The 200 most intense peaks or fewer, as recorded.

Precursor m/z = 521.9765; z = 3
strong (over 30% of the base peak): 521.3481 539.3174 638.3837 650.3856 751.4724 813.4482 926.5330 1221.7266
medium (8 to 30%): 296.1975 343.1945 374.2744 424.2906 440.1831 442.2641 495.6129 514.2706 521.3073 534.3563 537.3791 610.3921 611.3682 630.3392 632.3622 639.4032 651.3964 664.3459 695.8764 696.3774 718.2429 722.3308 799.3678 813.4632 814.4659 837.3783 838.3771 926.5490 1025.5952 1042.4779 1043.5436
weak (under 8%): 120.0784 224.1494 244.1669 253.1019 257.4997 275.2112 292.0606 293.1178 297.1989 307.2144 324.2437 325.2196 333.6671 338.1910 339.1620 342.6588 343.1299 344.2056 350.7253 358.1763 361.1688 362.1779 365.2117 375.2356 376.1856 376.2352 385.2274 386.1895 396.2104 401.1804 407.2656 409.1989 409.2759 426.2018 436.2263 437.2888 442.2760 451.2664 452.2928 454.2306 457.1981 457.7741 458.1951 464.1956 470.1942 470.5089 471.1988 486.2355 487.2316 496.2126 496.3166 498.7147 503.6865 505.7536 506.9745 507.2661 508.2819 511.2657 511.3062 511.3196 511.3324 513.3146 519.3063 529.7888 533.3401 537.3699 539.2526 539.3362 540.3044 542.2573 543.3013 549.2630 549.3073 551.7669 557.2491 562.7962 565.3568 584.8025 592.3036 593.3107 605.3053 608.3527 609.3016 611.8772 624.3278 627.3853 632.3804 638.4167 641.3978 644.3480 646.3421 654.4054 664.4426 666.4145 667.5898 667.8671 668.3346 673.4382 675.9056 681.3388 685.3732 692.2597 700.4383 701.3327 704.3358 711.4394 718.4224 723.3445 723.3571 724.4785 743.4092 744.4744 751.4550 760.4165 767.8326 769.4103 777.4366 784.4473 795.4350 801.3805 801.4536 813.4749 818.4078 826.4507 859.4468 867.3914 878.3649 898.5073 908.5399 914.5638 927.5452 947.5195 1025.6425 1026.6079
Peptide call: DVKPVVLYEFVKK, 0.99
Modifications: none | Monoisotopic mass: 1562.9072 Da | Bond coverage: 7 of 12 | Observed mass: 1562.908 Da | Residues the ladder does not order: D1-K3, P4-V5, E9-F10
Peak assignments: imm. F 120.08; y2 275.21; PVV internal 296.20; b3 343.19; EFV-H2O internal 358.18; y3 374.27; FVK internal 375.24; EFV internal 376.19; b7++ 376.24; VKPV internal 424.29; YEF internal 440.18; b8++ 457.77; a5 511.32; y8++ 513.31; YEFV internal 539.25; b5 539.32; a6 610.39; y10++ 611.37; y5-H2O 632.38; b6 638.38; y5 650.39; y11-H2O++ 666.41; b7 751.47; y6-H2O 795.44; y6 813.45; y7-H2O 908.54; y7 926.53; y8 1025.60; y10 1221.73

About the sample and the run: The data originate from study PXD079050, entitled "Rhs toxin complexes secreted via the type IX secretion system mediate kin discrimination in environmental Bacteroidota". Material from Chryseobacterium nematophagum was analysed. Recorded for this sample: material: culture supernatant (secreted proteins); time: overnight culture; extract: TCA precipitation. The enzyme used for digestion was trypsin. The peptides were measured on timsTOF HT.